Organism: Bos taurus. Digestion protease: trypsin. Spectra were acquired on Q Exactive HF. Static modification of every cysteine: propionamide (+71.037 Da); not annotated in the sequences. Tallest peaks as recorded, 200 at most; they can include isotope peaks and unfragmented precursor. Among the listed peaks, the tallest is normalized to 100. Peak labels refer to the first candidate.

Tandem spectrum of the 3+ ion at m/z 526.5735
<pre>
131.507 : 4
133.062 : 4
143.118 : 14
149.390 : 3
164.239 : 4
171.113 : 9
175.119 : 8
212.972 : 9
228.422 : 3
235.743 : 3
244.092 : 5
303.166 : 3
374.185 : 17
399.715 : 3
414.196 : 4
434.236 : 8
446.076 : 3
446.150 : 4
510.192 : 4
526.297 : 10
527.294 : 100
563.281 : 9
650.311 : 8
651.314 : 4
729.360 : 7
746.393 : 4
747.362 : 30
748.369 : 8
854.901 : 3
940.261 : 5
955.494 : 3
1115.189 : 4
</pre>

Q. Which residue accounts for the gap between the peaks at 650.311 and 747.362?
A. The gap equals 97.051 and corresponds to proline (P), which has a residue mass of 97.053.

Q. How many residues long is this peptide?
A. Residue count: 15.

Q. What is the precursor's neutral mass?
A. The value is 1576.699 Da, the product of (m/z − 1.00728) and 3.

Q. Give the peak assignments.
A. [(143.118, "a2"), (171.113, "b2"), (175.119, "y1"), (244.092, "internal DQ"), (374.185, "y7++"), (414.196, "b4"), (434.236, "y4"), (446.150, "internal DQSD"), (563.281, "y5"), (650.311, "y6"), (651.314, "y6 iso1"), (729.360, "y7-H2O"), (747.362, "y7"), (748.369, "y7 iso1")]

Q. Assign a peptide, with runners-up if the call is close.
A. AVDQSDSQPSEASTR [99%]

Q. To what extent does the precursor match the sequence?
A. Error +1.4 ppm vs. calculated m/z 526.5728.

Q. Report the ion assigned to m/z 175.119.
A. At m/z 175.119: y1, corresponding to the last residue (R), charge 1+.